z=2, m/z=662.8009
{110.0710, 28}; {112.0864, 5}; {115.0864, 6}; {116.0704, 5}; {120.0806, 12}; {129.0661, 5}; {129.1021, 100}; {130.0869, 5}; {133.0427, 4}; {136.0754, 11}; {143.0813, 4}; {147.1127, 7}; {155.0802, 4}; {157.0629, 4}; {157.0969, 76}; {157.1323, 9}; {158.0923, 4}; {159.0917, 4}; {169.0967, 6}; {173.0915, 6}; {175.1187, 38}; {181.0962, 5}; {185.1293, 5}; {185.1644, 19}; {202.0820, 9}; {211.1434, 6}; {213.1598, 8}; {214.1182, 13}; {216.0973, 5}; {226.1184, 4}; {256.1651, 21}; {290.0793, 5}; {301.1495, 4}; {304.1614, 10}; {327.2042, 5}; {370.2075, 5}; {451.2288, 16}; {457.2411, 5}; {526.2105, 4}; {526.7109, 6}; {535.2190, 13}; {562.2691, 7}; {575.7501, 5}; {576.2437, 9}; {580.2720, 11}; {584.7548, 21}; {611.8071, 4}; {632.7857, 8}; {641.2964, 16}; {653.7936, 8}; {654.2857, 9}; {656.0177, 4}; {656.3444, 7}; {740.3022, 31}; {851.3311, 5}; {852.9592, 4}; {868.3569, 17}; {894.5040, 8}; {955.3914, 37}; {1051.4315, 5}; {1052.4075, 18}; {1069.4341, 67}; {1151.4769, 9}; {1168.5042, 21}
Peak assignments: 175.1187 = y1, 304.1614 = y2, 451.2288 = y3, 580.2720 = y4, 740.3022 = y5, 868.3569 = y6, 955.3914 = y7, 1069.4341 = y8, 535.2190 = y8 2+, 1168.5042 = y9, 584.7548 = y9 2+, 157.0969 = b1, 256.1651 = b2, 370.2075 = b3, 457.2411 = b4, 158.0923 = y1-NH3, 851.3311 = y6-NH3, 1051.4315 = y8-H2O, 1052.4075 = y8-NH3, 526.2105 = y8-H2O 2+, 526.7109 = y8-NH3 2+, 1151.4769 = y9-NH3, 575.7501 = y9-H2O 2+, 576.2437 = y9-NH3 2+, 129.1021 = a1, 653.7936 = precursor-H2O 2+, 654.2857 = precursor-NH3 2+, 202.0820 = int NS, 214.1182 = int VN, 216.0973 = int SQ, 290.0793 = int C(cam)E, 301.1495 = int VNS, 112.0864 = immonium R-NH3, 120.0806 = immonium F, 133.0427 = immonium C(cam)
Putative peptide: (carb)-LVNSQC(cam)EFER
Confidence: very likely
Chemical formula: C54H85N17O20S
Theoretical neutral mass: 1323.5877 Da
Matched intensity: 75%
Bond coverage: 9 of 9
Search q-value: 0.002
Protein match: Bromodomain-containing protein 7 (BRD7, Q9NPI1)
Observed mass: 1323.587 Da

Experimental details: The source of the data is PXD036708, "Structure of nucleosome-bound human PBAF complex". Species: Homo sapiens. The sample: strain: Expi293F; material: purified recombinant PBAF complex bound to acetylated nucleosome; treatment: DSS cross-linking with ADP-BeF3. The protein sample was treated with trypsin for digestion. MS instrument: Q Exactive | fragmentation: HCD.